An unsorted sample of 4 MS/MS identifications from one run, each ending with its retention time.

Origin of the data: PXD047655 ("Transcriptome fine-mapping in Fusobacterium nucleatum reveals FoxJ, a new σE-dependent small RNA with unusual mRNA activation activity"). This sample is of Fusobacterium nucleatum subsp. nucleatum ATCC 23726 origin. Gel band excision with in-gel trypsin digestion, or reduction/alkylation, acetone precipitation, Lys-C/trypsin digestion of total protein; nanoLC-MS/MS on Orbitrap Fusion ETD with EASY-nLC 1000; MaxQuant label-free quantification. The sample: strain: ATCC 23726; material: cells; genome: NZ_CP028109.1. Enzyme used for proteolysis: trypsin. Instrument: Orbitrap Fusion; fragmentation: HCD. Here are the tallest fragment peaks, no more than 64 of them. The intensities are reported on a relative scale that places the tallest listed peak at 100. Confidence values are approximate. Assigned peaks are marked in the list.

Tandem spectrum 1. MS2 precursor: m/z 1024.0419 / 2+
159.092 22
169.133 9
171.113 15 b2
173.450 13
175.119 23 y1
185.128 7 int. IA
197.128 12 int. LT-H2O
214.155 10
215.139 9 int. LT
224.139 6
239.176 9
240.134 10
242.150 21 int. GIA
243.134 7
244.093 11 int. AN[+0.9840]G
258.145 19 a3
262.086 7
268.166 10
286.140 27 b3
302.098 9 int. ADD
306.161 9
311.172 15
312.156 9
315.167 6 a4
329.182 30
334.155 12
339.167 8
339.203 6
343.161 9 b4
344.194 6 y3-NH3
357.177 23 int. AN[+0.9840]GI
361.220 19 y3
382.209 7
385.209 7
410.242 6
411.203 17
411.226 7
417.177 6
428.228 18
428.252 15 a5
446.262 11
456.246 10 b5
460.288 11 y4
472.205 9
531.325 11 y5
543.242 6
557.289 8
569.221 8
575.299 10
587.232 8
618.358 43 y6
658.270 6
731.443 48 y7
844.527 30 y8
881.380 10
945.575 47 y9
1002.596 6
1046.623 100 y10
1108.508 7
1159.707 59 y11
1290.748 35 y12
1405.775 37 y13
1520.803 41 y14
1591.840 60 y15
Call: VAN[+0.9840]GIADDMLTTIISAVSVR
Estimated probability: 0.85
Close rivals: VAN[+0.9840]GIADDMLTTILSAVSVR 0.15
The I/L forms fit the peaks equally well.
Eluted at 133.2 min

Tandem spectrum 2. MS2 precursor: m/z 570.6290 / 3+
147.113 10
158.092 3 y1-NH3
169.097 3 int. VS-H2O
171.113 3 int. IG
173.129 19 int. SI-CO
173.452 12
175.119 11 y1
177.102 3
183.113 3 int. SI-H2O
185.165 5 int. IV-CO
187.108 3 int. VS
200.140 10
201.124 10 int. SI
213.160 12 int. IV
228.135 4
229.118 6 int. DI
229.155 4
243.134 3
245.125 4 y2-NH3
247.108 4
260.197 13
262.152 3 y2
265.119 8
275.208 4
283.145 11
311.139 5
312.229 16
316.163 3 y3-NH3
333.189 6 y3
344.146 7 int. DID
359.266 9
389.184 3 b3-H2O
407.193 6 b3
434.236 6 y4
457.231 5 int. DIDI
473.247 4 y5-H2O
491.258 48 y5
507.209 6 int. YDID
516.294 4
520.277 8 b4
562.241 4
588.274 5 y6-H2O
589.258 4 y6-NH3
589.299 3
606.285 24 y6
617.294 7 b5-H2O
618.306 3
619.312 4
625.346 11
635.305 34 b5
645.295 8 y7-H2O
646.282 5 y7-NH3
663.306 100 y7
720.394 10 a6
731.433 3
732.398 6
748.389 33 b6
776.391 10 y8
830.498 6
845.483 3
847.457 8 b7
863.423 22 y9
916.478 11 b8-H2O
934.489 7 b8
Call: KYDIDIVSIGN[+0.9840]GTASR
Estimated probability: 0.99
Eluted at 79.6 min

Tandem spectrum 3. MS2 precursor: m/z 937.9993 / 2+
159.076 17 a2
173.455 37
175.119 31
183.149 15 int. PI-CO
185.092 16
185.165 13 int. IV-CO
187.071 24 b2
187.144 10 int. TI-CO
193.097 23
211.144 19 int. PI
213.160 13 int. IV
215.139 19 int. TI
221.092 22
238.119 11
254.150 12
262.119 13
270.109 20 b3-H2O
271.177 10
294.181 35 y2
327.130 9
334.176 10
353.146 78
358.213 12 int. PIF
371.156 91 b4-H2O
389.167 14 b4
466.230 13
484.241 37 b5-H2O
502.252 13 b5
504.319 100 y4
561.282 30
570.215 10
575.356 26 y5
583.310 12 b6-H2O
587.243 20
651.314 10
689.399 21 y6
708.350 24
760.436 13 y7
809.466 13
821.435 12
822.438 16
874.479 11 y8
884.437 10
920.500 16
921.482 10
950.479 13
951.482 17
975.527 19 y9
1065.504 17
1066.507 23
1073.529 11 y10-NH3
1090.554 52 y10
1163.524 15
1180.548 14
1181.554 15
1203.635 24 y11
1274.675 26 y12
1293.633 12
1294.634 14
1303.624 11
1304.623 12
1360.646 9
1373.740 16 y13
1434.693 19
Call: DATTIVAIN[+0.9840]TNANAPIFK
Estimated probability: 0.99
Eluted at 94.4 min

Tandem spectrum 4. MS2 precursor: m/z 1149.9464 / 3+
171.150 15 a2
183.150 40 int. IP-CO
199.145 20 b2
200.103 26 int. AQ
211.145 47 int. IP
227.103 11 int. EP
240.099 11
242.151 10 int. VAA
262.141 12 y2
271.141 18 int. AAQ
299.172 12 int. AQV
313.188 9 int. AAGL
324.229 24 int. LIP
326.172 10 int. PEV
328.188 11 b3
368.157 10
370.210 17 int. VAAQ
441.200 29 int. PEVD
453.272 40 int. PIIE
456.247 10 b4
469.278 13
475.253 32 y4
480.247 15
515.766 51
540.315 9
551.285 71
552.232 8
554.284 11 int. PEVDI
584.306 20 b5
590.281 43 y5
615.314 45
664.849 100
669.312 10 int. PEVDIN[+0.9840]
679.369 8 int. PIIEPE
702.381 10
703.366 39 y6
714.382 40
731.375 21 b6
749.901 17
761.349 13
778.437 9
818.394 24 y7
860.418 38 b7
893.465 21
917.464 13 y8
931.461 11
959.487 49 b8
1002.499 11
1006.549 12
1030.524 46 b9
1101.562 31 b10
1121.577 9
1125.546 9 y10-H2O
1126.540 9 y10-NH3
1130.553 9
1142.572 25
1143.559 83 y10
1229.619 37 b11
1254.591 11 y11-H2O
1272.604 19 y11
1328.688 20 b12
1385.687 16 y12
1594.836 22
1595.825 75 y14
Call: VVEQQFEVAAQVVAAGLIPIIEPEVDIN[+0.9840]NVDK
Estimated probability: 0.95
Eluted at 132.6 min